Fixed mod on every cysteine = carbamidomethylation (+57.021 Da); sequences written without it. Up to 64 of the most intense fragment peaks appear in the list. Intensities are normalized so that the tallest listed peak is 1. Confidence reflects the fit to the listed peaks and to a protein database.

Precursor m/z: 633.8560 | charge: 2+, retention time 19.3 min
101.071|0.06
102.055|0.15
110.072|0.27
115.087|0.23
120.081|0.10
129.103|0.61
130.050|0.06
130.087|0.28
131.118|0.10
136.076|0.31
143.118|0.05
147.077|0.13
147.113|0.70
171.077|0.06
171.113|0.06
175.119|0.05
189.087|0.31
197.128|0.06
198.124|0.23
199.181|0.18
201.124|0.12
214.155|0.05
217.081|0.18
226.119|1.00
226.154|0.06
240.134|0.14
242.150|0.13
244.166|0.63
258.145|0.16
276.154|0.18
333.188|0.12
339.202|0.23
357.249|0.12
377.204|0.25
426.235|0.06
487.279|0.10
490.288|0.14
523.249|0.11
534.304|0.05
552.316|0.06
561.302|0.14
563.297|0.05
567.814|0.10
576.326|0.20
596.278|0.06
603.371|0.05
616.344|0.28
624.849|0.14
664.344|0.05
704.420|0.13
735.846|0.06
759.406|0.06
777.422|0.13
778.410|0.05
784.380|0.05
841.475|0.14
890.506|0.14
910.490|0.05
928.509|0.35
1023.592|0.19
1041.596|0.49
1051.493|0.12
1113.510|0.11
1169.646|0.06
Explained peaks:
y1+ +K 147.113
y2+ +E 276.154
y3+ +T 377.204
y4+ +L 490.288
y5+ +I 603.371
y6+ +T 704.420
y7+ +H 841.475
y8+ +S 928.509
y9+ +L 1041.596
y10+ +Q 1169.646
b2+ +PQ 226.119
b3+ +L 339.202
b4+ +S 426.235
b5+ +H 563.297
b6+ +T 664.344
b7+ +I 777.422
b8+ +L 890.506
y1-H2O+ 129.103
y1-NH3+ 130.087
y2-H2O+ 258.145
y8-H2O+ 910.490
y9-H2O+ 1023.592
y10-H2O++ 576.326
b7-H2O+ 759.406
b9-H2O++ 487.279
a2+ 198.124
precursor-H2O++ 624.849
LS internal 201.124
QL-CO internal 214.155
QL internal 242.150
immonium Q 101.071
immonium E 102.055
immonium H 110.072
Rank 1: PQLSHTILTEK, probability 0.99
Elemental formula: C56H95N15O18
Theoretical neutral mass: 1265.6980 Da
Precursor error: -0.4 ppm
Matched intensity: 63%
Protein match: Nonsense-mediated mRNA decay factor SMG9 (SMG9, Q9H0W8)
Protein positions: 483-493
Order not shown by the fragments: none

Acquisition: Taxon: Homo sapiens. Conditions of this sample: run type: fraction series; strain: MHCC97H; material: cells; health: hepatocellular carcinoma; method: Q Exactive, data-dependent LC-MS/MS; fraction: fraction 6. Spectra were acquired by HCD fragmentation.